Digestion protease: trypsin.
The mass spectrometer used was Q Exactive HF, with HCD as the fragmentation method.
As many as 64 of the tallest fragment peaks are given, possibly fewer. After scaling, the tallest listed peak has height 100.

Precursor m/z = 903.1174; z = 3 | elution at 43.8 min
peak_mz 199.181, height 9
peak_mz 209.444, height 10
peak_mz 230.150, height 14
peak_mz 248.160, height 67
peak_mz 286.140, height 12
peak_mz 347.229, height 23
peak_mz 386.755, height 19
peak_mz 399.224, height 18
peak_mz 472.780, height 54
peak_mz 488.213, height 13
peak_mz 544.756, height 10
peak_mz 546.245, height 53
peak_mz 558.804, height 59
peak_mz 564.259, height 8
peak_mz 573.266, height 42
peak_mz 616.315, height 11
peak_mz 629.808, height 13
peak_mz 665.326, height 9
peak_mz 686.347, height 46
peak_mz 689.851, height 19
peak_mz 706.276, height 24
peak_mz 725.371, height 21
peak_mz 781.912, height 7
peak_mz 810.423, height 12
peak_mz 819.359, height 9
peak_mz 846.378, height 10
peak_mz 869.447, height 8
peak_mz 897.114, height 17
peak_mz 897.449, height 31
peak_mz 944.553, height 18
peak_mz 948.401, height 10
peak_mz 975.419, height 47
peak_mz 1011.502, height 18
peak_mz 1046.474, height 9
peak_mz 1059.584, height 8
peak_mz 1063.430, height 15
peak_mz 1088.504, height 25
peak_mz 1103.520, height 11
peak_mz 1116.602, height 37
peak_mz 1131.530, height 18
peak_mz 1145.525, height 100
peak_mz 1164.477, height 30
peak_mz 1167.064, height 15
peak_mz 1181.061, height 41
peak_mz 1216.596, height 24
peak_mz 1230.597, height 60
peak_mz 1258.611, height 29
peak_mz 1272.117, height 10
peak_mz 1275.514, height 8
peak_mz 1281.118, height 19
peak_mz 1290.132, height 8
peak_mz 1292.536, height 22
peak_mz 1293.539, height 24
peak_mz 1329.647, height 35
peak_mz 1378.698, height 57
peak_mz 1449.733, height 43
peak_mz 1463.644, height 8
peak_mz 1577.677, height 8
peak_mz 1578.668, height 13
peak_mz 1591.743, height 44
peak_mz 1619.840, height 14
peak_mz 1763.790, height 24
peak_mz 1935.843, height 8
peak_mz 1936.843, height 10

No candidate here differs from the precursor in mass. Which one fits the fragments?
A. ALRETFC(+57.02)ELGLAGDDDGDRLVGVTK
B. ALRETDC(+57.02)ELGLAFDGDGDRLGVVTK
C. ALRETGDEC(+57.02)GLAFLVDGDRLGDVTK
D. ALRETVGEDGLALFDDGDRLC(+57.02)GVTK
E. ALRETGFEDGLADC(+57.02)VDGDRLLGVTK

B
Matching b and y ions: 12 for A, 37 for B, 5 for C, 5 for D and 5 for E.

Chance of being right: 0.99
Ion assignments: 1145.525 (b_10); 248.160 (y_2); 1230.597 (b_23++); 558.804 (y_11++); 1378.698 (y_13); 472.780 (y_9++); 975.419 (b_8); 686.347 (b_6); 1591.743 (b_14); 1449.733 (y_14); 573.266 (b_10++); 1181.061 (b_22++); 1116.602 (y_11); 1329.647 (b_12); 897.449 (precursor-NH3+++); 1258.611 (b_11); 1088.504 (b_9); 1763.790 (b_16); 347.229 (y_3); 725.371 (y_14++); 386.755 (y_7++); 1281.118 (b_24++); 689.851 (y_13++); 1011.502 (y_19++); 944.553 (y_9); 1131.530 (b_21++); 897.114 (precursor-H2O+++); 230.150 (y_2-H2O); 1619.840 (y_16); 629.808 (b_11++); 488.213 (b_8++); 810.423 (y_16++); 616.315 (y_12++); 1936.843 (b_18 isotope); 846.378 (b_7); 544.756 (b_9++); 1272.117 (b_24-H2O++); 1046.474 (b_19++); 665.326 (b_12++); 1059.584 (y_10); 564.259 (b_10-H2O++); 1935.843 (b_18); 781.912 (y_15++)
Likely also present: ILDGLQTDELC(+57.02)PC(+57.02)NR [z=2] - 399.224 (b_4); 546.245 (y_4); 706.276 (y_5); 819.359 (y_6); 948.401 (y_7); 1063.430 (y_8); 1164.477 (y_9); 1292.536 (y_10); 1577.677 (y_13)